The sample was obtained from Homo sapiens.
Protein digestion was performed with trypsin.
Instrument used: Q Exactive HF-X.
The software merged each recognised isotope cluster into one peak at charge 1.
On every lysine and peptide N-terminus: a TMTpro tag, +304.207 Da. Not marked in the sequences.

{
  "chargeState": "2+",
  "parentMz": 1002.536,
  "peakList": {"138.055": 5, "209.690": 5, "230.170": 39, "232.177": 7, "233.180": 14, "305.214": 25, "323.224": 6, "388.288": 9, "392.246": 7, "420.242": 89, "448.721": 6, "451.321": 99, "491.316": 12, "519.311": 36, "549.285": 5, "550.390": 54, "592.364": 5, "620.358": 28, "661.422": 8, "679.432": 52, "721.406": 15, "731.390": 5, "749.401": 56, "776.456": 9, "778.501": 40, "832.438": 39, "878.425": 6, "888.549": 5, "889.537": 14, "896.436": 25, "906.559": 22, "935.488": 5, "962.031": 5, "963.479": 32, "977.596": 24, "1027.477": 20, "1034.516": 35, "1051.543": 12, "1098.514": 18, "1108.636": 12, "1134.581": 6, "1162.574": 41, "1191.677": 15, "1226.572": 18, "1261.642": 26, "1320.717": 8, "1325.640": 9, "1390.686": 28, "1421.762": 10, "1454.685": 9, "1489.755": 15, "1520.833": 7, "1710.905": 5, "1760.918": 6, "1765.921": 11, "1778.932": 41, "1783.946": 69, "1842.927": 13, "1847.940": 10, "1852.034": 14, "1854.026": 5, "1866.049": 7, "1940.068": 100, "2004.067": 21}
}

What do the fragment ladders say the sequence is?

Precursor m/z = 1002.536, charge = 2+, neutral mass = 2003.057 Da.

y series, C-terminal end first, starting from the mass of water plus a proton (19.018):
y1 451.321: +432.303 = K(+304.21)
y2 550.390: +99.069 = V
y3 679.432: +129.042 = E
y4 778.501: +99.069 = V
y5 906.559: +128.058 = Q
y6 977.596: +71.037 = A
y7 1108.636: +131.040 = M
Intact peptide (MH+) less the final y ion: 895.43 = an unassigned stretch

The b ladder begins at 1.007 (a proton) and is read from the N-terminus:
b1 420.242: +419.235 = D with the terminal +304.21
b2 519.311: +99.069 = V
b3 620.358: +101.047 = T
b4 749.401: +129.043 = E
b5 896.436: +147.035 = M(+15.99)
b6 1027.477: +131.041 = M
b7 1098.514: +71.037 = A
b8 1226.572: +128.058 = Q
b9 1325.640: +99.068 = V
b10 1454.685: +129.045 = E
(MH+ - H2O) less the final b ion: 531.37 = maybe K(+304.21) + V; order not shown

The matched sequence, DVTEM[+15.9949]MAQVEVK, has a theoretical mass of 2003.056 Da.

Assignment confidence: 99%
Assigned peaks:
- tag ion, 305.21
- a1, 392.25
- b1, 420.24
- y1, 451.32
- a2, 491.32
- b2, 519.31
- y2, 550.39
- a3, 592.36
- b3, 620.36
- y3-H2O, 661.42
- y3, 679.43
- a4, 721.41
- b4-H2O, 731.39
- b4, 749.40
- y4, 778.50
- b5-CH4SO, 832.44
- b5-H2O, 878.43
- y5-H2O, 888.55
- y5-NH3, 889.54
- b5, 896.44
- y5, 906.56
- b6-CH4SO, 963.48
- y6, 977.60
- b6, 1027.48
- b7-CH4SO, 1034.52
- b7, 1098.51
- y7, 1108.64
- b8-CH4SO, 1162.57
- y8-CH4SO, 1191.68
- b8, 1226.57
- b9-CH4SO, 1261.64
- y9-CH4SO, 1320.72
- b9, 1325.64
- b10-CH4SO, 1390.69
- y10-CH4SO, 1421.76
- b10, 1454.69
- b11-CH4SO, 1489.76
- y11-CH4SO, 1520.83
- p, 2004.07